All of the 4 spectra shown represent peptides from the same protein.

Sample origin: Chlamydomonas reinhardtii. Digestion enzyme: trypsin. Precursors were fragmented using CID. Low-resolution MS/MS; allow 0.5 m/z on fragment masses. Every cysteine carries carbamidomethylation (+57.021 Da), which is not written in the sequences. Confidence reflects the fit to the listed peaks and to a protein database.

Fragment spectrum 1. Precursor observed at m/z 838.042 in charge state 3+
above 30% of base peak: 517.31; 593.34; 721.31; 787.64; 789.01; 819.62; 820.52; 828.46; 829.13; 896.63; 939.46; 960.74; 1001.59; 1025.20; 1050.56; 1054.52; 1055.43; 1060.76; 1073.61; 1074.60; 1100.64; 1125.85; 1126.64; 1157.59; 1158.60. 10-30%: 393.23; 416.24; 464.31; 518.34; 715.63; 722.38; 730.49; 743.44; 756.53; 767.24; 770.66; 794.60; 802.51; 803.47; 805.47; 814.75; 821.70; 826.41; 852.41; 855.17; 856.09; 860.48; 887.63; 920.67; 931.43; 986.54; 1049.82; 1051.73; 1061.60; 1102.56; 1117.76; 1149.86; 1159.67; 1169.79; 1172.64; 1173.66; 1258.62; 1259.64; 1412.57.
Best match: KLTAQMQEAVGDDADSMQEAMSR, 99%
Assigned peaks: b20^2 = 1060.76; b11 = 1157.59; y6 = 721.31; b21^2 = 1125.85; b15^2 = 787.64; y9 = 1054.52; b11 iso1 = 1158.60; b19^2 = 1025.20; y8 = 939.46; b10 = 1100.64; b9 = 1001.59; y5 = 593.34; b17^2 = 896.63; b18^2 = 960.74; y9 iso1 = 1055.43; y13 = 1412.57; y4 = 464.31; y3 = 393.23; y7 = 852.41; y14^2 = 756.53; y17^2 = 920.67; b22^2 = 1169.79; y6 iso1 = 722.38; b17-H2O^2 = 887.63

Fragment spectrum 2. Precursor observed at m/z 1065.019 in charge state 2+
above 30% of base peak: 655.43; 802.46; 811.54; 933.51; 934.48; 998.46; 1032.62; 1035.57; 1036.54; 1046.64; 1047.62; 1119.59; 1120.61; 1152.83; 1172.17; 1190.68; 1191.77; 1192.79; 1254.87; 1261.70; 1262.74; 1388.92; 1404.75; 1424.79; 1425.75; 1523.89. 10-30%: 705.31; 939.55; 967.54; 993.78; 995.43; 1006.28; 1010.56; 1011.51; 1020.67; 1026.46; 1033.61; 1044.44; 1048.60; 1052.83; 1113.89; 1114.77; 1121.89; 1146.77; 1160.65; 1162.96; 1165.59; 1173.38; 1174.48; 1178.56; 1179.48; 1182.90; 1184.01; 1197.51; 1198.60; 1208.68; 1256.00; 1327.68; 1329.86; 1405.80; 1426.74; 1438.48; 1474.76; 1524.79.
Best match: FQMAQVYAASVMFGYFLR, 99%
Assigned peaks: y12 = 1424.79; y7 = 933.51; y9 = 1119.59; y10 = 1190.68; y12 iso1 = 1425.75; y11 = 1261.70; y9 iso1 = 1120.61; y10 iso1 = 1191.77; y11 iso1 = 1262.74; y7 iso1 = 934.48; y13 = 1523.89; y6 = 802.46; y8 = 1032.62; y5 = 655.43; y8 iso1 = 1033.61; b13 = 1474.76; b8 = 939.55; b9 = 1010.56; y13 iso1 = 1524.79; b11-H2O = 1178.56; b11-H2O iso1 = 1179.48; b6 = 705.31; b12 = 1327.68

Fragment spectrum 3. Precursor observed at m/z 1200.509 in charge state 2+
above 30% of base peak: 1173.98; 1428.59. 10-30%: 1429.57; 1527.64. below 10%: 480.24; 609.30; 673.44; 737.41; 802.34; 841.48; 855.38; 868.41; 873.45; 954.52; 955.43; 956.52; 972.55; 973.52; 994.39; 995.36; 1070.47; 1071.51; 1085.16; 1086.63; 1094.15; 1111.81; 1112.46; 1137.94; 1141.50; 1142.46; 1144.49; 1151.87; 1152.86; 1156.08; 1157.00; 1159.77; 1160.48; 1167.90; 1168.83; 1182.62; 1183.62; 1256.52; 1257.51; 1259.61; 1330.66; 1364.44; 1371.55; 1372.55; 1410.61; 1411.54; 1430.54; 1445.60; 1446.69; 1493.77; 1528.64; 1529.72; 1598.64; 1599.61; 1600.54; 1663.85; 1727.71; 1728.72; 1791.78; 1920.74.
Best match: LTAQMQEAVGDDADSMQEAM[+15.9949]SR, 99%
Assigned peaks: y13 = 1428.59; y13 iso1 = 1429.57; y14 = 1527.64; y15 = 1598.64; b9 = 972.55; y14 iso1 = 1528.64; y15 iso1 = 1599.61; y11 = 1256.52; y16 = 1727.71; y9 = 1070.47; b9-H2O = 954.52; y12 = 1371.55; y16 iso1 = 1728.72; b9 iso1 = 973.52; y10 = 1141.50; y12 iso1 = 1372.55; y11 iso1 = 1257.51; y10 iso1 = 1142.46; b8 = 873.45; y6 = 737.41; b14 = 1445.60; b11 = 1144.49; b13 = 1330.66; y13-NH3 = 1411.54; y9 iso1 = 1071.51; b6 = 673.44; y4 = 480.24; y7 = 868.41; b14 iso1 = 1446.69; b17 = 1791.78; b12 = 1259.61; y5 = 609.30

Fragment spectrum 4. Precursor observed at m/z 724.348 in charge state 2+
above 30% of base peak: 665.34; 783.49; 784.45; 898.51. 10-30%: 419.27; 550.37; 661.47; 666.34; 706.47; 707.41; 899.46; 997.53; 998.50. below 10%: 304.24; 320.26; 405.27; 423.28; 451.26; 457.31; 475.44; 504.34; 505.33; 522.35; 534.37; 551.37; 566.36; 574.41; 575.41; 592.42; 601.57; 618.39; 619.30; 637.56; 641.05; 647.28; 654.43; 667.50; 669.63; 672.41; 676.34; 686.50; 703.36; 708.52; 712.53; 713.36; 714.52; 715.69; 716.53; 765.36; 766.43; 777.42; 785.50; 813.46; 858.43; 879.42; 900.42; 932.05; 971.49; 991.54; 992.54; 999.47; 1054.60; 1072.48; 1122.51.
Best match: MDGFVDPPNTNLK, 99%
Assigned peaks: y7 = 783.49; b6 = 665.34; y8 = 898.51; y7 iso1 = 784.45; y8 iso1 = 899.46; y9 = 997.53; b6 iso1 = 666.34; b5 = 550.37; y9 iso1 = 998.50; a4 = 423.28; b4 = 451.26; b6-H2O = 647.28; a5 = 522.35; y6 = 686.50; b3 = 304.24; b5 iso1 = 551.37; y4-H2O = 457.31; y4 = 475.44

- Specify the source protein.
  Uncharacterized protein (CHLRE_12g510000v5, A0A2K3D2N5).

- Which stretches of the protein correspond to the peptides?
  MDGFVDPPNTNLK (150-162), FQMAQVYAASVMFGYFLR (202-219), KLTAQMQEAVGDDADSMQEAMSR (380-402), LTAQMQEAVGDDADSMQEAMSR (381-402).

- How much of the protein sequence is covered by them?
  12% coverage, from 54 of 466 residues.